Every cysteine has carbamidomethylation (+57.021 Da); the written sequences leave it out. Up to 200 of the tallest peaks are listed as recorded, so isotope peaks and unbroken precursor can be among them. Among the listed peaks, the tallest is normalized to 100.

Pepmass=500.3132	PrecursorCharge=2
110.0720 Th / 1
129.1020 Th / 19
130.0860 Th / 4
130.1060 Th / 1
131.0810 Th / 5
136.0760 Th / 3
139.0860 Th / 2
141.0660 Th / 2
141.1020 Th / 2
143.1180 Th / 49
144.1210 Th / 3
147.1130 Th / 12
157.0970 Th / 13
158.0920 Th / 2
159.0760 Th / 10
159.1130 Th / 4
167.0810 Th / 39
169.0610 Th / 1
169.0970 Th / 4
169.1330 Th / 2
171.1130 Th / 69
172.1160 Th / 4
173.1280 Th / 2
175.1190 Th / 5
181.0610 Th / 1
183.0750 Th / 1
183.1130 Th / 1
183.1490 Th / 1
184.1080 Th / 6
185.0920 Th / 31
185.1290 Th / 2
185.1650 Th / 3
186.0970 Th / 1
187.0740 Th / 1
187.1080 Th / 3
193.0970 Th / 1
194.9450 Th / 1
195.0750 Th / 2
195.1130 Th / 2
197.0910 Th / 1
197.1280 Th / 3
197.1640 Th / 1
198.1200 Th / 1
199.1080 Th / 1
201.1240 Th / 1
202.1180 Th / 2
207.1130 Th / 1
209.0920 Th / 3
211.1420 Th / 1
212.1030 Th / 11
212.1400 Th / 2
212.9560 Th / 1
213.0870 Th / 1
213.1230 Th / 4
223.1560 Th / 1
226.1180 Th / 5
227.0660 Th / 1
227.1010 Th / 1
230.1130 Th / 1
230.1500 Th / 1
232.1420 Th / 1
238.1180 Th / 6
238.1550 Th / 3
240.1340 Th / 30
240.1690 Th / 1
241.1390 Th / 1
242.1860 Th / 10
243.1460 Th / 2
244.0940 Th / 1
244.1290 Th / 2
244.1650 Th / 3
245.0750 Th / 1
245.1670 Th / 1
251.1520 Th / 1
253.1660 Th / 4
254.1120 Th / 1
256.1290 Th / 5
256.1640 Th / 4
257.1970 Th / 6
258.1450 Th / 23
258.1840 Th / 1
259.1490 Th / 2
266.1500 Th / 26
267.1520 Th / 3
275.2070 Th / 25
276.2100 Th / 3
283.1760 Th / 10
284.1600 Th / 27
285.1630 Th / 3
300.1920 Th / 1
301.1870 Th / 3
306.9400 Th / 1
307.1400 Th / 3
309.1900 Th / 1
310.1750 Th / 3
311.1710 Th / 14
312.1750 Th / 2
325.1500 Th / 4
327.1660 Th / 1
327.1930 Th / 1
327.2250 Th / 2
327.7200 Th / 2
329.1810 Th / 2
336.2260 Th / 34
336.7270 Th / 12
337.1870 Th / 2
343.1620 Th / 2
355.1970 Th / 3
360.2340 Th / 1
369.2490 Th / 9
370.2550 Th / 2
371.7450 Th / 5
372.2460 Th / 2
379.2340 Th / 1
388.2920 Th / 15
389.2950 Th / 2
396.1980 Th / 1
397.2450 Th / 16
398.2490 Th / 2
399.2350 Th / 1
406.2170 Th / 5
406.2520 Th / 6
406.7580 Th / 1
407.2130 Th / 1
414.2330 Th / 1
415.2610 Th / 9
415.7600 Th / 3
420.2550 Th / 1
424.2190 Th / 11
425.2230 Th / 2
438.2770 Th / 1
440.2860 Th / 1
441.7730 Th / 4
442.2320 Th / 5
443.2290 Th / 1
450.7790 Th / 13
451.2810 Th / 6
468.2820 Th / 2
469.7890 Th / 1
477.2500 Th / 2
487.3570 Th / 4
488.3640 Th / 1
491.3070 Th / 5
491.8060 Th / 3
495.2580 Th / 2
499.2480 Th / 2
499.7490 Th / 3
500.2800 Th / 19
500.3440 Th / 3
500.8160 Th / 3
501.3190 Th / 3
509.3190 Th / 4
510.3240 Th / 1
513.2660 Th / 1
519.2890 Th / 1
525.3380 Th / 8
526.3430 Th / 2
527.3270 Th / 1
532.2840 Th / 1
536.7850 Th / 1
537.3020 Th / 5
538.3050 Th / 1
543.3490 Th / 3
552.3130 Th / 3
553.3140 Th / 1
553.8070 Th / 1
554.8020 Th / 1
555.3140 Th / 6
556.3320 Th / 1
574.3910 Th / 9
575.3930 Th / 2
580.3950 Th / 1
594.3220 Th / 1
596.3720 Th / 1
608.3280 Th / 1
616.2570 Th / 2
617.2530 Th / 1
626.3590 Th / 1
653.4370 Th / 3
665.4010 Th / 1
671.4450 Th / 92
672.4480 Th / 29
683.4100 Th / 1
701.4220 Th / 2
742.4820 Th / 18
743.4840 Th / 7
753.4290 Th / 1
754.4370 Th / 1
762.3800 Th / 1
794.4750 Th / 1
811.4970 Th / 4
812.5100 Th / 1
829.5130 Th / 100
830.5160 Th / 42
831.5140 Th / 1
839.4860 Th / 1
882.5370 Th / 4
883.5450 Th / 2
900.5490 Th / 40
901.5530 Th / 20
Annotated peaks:
129.1020	y1-H2O
130.0860	y1-NH3
130.1060	y1-H2O isotope
131.0810	int. AS-CO
141.0660	int. AS-H2O
141.1020	int. AP-CO
143.1180	a2
144.1210	a2 isotope
147.1130	y1
157.0970	int. PS-CO
159.0760	int. AS
159.1130	int. SV-CO
167.0810	int. PS-H2O
169.0970	int. AP
171.1130	b2
172.1160	b2 isotope
185.0920	int. PS
186.0970	int. PS isotope
187.1080	int. SV
212.1030	int. ASA-H2O
230.1130	int. ASA
230.1500	a3
238.1180	int. SAP-H2O
240.1340	b3-H2O
241.1390	b3-H2O isotope
242.1860	int. IK
256.1290	int. SAP
257.1970	y2-H2O
258.1450	b3
258.1840	y2-NH3
259.1490	b3 isotope
266.1500	int. PSV-H2O
267.1520	int. PSV-H2O isotope
275.2070	y2
276.2100	y2 isotope
284.1600	int. PSV
285.1630	int. PSV isotope
300.1920	int. SVI
301.1870	a4
311.1710	b4-H2O
312.1750	b4-H2O isotope
327.1660	int. ASAP
329.1810	b4
336.2260	y6++
336.7270	y6++ isotope
343.1620	int. SAPS
355.1970	int. APSV
371.7450	y7++
372.2460	y7++ isotope
388.2920	y3
389.2950	y3 isotope
397.2450	int. PSVI
398.2490	int. PSVI isotope
406.2520	y8-H2O++
415.2610	y8++
415.7600	y8++ isotope
441.7730	y9-H2O++
450.7790	y9++
451.2810	y9++ isotope
487.3570	y4
488.3640	y4 isotope
491.3070	precursor-H2O++
491.8060	precursor-H2O++ isotope
495.2580	b6-H2O
513.2660	b6
525.3380	int. PSVIK
526.3430	int. PSVIK isotope
574.3910	y5
575.3930	y5 isotope
594.3220	b7-H2O
653.4370	y6-H2O
671.4450	y6
672.4480	y6 isotope
742.4820	y7
743.4840	y7 isotope
811.4970	y8-H2O
829.5130	y8
830.5160	y8 isotope
831.5140	y8 2nd isotope
882.5370	y9-H2O
883.5450	y9-H2O isotope
900.5490	y9
901.5530	y9 isotope
Putative IDs:
- VASAPSVIKK (prob. 0.99)
Intensity explained: 80%
Bond coverage: 9 of 9
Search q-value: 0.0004
From protein: 60S ribosomal protein L7a (MGAL_10B087486, A0A8B6FKT0)
Location: 11-20
Taxon: Mytilus galloprovincialis
Measured neutral mass: 998.612 Da
Order not shown by the fragments: none

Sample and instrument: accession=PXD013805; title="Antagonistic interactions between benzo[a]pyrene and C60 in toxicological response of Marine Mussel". The biological material was derived from Mytilus galloprovincialis. Experimental condition: material: digestive gland. Proteolysis: trypsin. The data come from LTQ Orbitrap Velos.